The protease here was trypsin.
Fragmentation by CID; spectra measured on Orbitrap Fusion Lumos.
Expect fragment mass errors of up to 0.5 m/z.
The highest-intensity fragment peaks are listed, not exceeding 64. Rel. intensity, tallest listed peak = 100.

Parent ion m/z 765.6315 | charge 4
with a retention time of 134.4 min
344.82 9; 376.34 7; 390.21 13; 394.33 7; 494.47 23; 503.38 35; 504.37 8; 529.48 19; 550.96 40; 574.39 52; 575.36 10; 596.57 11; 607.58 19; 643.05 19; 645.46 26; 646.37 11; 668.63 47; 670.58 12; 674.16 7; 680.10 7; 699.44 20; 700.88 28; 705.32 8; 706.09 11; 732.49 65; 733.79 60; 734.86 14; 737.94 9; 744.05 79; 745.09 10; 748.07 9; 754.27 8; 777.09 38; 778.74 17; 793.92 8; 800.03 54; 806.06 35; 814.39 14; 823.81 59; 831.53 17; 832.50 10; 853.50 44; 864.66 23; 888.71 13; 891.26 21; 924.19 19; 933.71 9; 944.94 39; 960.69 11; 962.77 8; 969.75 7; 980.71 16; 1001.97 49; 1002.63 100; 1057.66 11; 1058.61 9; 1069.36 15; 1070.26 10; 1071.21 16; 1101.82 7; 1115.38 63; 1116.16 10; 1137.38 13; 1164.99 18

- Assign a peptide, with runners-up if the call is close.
  [+229.1629]-SFSHVAELLADRGDC[+57.0215]DPEVSAALQSR - 99%

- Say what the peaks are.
  y3 +QSR (390.21), y4 +L (503.38), y5 +A (574.39), y6 +A (645.46), y7 +S (732.49), y8 +V (831.53), y9 +E (960.69), y10 +P (1057.66), y10^2 (529.48), y16^2 (888.71), y17^2 +A (924.19), y18^2 +L (980.71), y20^2 +EL (1101.82), y21^2 +A (1137.38), b4^2 (344.82), b5^2 +V (394.33), b7^2 +AE (494.47), b8^2 +L (550.96), b9^2 +L (607.58), b10^2 +A (643.05), b12^2 +DR (778.74), b14^2 +GD (864.66), b15^2 +C[+57.0215] (944.94), b16^2 +D (1001.97), b16^3 (668.63), b18^2 +PE (1115.38), b19^3 +V (777.09), b20^3 +S (806.06), b22^3 +AA (853.50), b18^3 or y14-H2O^2 (744.05), y4 13C (504.37), y5 13C (575.36), y6 13C (646.37), y8 13C (832.50), y10 13C (1058.61)

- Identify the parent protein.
  Fanconi anemia group A protein (FANCA, O15360), residues 1414 to 1439.

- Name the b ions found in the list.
  b4, b5, b7, b8, b9, b10, b12, b14, b15, b16, b18, b19, b20 and b22.

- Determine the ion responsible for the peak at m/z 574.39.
  m/z: 574.39 | Ion: y5 | Description: the last 5 residues (ALQSR), charge 1+

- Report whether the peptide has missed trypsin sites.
  The chain stayed uncut after R12, which makes 1.